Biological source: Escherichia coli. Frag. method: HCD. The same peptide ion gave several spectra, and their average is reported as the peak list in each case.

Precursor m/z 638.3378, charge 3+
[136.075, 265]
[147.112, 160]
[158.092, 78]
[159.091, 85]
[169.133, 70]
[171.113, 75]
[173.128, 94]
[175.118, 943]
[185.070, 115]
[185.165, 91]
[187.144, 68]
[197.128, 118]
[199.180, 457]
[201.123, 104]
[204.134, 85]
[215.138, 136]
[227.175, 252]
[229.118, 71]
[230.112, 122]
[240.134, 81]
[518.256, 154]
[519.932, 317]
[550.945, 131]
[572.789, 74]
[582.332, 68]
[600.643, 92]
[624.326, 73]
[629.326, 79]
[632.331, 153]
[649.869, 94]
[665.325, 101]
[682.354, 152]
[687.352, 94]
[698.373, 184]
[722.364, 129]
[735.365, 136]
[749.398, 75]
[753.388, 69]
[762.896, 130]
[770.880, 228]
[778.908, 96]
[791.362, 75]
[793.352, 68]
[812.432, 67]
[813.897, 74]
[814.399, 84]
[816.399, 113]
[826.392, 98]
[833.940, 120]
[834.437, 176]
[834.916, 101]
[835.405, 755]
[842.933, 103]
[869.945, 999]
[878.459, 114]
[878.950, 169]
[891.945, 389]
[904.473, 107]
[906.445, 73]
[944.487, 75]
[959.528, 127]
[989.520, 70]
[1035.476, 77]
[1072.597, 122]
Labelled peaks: 158.092 -> y1-NH3, 159.091 -> W immonium, 175.118 -> y1, 199.180 -> a2, 201.123 -> internal EV-CO, 227.175 -> b2, 229.118 -> internal EV, 518.256 -> y4, 519.932 -> y12^3+, 572.789 -> y9^2+, 600.643 -> y14^3+, 632.331 -> p-H2O^3+, 698.373 -> b11^2+, 735.365 -> y11-NH3^2+, 762.896 -> b12^2+, 770.880 -> y12-NH3^2+, 812.432 -> b13^2+, 834.916 -> y13-H2O^2+, 835.405 -> y13-NH3^2+, 869.945 -> b14^2+, 891.945 -> y14-NH3^2+
Interpretation: ILEAWRNQLRDEVDR
Assignment confidence: highly likely
Mods: none
Formula: C82H133N27O26
Theoretical neutral mass: 1911.9915 Da
Bond coverage: 8 of 14
Residues the ladder does not order: A4-R6, N7-D11